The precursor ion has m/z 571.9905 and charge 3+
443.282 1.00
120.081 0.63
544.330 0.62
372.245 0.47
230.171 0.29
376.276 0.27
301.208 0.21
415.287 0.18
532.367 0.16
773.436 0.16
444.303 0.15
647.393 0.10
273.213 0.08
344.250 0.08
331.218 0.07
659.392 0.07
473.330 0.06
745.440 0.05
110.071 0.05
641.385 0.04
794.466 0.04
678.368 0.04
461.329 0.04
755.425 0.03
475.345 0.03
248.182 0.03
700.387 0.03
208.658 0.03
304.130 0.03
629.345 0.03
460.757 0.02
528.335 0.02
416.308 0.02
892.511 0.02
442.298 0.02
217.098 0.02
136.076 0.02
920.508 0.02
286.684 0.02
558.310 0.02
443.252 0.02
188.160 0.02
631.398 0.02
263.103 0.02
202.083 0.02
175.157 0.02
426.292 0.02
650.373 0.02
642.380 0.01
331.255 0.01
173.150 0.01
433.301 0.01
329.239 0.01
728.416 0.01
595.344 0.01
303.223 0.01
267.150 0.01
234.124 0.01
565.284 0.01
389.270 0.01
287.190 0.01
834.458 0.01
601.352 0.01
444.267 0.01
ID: [TMT6plex]-TIQSNFFDGVK[TMT6plex] (prob. 99%)
Theoretical neutral mass: 1712.9503 Da
Bond coverage: 9 of 10
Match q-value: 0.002
From protein: Synaptojanin-2 (SYNJ2, O15056)
Taxon: Homo sapiens
Neutral mass: 1712.950 Da
Residues the ladder does not order: Q3-S4
Assignments:
443.282 1.00 unassigned
120.081 0.63 Imm-F
544.330 0.62 unassigned
372.245 0.47 unassigned
230.171 0.29 intact tag
376.276 0.27 y1+
301.208 0.21 unassigned
415.287 0.18 unassigned
532.367 0.16 y3+
773.436 0.16 b5+
444.303 0.15 b2+
647.393 0.10 y4+
273.213 0.08 unassigned
344.250 0.08 unassigned
331.218 0.07 b1+
659.392 0.07 b4+
473.330 0.06 unassigned
745.440 0.05 a5+
110.071 0.05 unassigned
641.385 0.04 b4-H2O+
794.466 0.04 y5+
678.368 0.04 unassigned
461.329 0.04 unassigned
755.425 0.03 b5-H2O+
475.345 0.03 y2+
248.182 0.03 unassigned
700.387 0.03 unassigned
208.658 0.03 unassigned
304.130 0.03 unassigned
629.345 0.03 unassigned
460.757 0.02 unassigned
528.335 0.02 unassigned
416.308 0.02 a2+
892.511 0.02 a6+
442.298 0.02 unassigned
217.098 0.02 unassigned
136.076 0.02 unassigned
920.508 0.02 b6+
286.684 0.02 unassigned
558.310 0.02 unassigned
443.252 0.02 unassigned
188.160 0.02 unassigned
631.398 0.02 a4+
263.103 0.02 unassigned
202.083 0.02 unassigned
175.157 0.02 unassigned
426.292 0.02 b2-H2O+
650.373 0.02 unassigned
642.380 0.01 unassigned
331.255 0.01 unassigned
173.150 0.01 unassigned
433.301 0.01 unassigned
329.239 0.01 unassigned
728.416 0.01 unassigned
595.344 0.01 unassigned
303.223 0.01 a1+
267.150 0.01 unassigned
234.124 0.01 unassigned
565.284 0.01 unassigned
389.270 0.01 unassigned
287.190 0.01 unassigned
834.458 0.01 unassigned
601.352 0.01 unassigned
444.267 0.01 unassigned

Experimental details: Taxonomy: Homo sapiens. The study asks how homozygous knockout of HBB in the human erythroid progenitor cell line HUDEP2 leads to up-regulation of HBG1/2 (fetal globin). Wild-type and HBB-knockout cells (three biological replicates each) were compared by ATAC-seq, RNA-seq, TMT-labelled proteomics and TiO2-enriched phosphoproteomics. The sample: strain: HUDEP2; material: cells; mixed conditions: wild type and HBB knockout. Peptides were generated by digestion with trypsin. Spectra were recorded on LTQ Orbitrap using HCD fragmentation.